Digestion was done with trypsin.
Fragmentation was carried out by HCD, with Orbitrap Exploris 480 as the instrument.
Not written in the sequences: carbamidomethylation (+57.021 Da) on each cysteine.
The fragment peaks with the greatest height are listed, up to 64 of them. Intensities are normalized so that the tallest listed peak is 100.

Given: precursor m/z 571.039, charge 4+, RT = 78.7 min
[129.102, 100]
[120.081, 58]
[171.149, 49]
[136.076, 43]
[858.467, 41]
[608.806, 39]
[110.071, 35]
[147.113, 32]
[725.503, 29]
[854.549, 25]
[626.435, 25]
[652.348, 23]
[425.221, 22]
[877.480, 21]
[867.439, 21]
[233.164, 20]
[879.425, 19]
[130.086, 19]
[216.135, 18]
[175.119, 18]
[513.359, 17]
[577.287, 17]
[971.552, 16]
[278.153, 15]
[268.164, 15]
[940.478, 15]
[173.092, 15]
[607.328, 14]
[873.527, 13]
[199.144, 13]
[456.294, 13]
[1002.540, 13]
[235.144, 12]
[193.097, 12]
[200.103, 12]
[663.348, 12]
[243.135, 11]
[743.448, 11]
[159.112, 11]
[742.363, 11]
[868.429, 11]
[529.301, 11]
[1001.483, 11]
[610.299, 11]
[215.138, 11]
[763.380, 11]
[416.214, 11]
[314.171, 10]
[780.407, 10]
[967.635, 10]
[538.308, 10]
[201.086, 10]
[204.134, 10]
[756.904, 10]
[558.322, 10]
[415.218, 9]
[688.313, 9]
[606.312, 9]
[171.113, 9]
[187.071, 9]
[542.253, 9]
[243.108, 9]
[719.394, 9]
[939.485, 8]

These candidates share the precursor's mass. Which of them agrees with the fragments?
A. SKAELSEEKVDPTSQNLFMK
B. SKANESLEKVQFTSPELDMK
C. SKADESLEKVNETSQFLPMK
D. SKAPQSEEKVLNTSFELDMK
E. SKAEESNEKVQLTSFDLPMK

A
Series b and y, matched ions: 11 for A, 3 for B, 4 for C, 3 for D and 4 for E.

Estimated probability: 0.99
Assignments: 129.102 = y1-H2O, 120.081 = imm. F, 608.806 = b11^2+, 147.113 = y1, 652.348 = y5, 425.221 = y3, 867.439 = y7, 130.086 = y1-NH3, 216.135 = b2, 278.153 = y2, 742.363 = b14-H2O^2+, 529.301 = b5, 763.380 = y6-NH3, 416.214 = b4, 314.171 = int(AEL), 780.407 = y6, 538.308 = y4
Probable co-eluting peptide: ATLEVILRPK, charge 2, m/z 570.36; its peaks: 173.092 = b2, 415.218 = b4, 626.435 = y5, 725.503 = y6, 854.549 = y7, 967.635 = y8